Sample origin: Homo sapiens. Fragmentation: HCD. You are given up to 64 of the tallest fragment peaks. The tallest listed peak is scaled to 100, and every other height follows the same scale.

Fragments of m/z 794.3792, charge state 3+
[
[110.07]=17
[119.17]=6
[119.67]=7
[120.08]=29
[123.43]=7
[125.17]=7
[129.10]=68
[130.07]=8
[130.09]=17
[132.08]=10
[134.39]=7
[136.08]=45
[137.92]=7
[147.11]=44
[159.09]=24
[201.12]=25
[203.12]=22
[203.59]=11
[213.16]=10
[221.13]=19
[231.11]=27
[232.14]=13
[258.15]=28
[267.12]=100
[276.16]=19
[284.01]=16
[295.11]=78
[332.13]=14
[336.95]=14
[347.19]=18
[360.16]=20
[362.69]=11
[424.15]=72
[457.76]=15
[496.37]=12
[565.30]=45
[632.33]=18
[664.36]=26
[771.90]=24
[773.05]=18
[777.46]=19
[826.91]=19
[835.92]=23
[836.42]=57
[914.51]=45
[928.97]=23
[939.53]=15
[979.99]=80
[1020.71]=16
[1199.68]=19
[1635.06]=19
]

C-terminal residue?
Lysine, written K.

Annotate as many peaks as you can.
* 147.11 = y1 +K
* 276.16 = y2 +E
* 347.19 = y3 +A
* 565.30 = y5 +AF
* 664.36 = y6 +V
* 777.46 = y7 +I
* 914.51 = y8 +H
* 457.76 = y8^2
* 835.92 = y15^2
* 928.97 = y16^2 +W
* 295.11 = b2 +M(ox)F
* 424.15 = b3 +E
* 129.10 = y1-18
* 130.09 = y1-17
* 258.15 = y2-18
* 130.07 = y2-17^2
* 826.91 = y15-18^2
* 231.11 = b2-64
* 360.16 = b3-64
* 267.12 = a2
* 213.16 = int. IV
* 110.07 = imm. H
* 120.08 = imm. F
* 159.09 = imm. W

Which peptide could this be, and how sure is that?
  M(ox)FETWEDDLNGIHIVAFAEK: confident

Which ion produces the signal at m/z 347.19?
The annotation at m/z 347.19 is y3, which stands for the last 3 residues (AEK), charge 1+.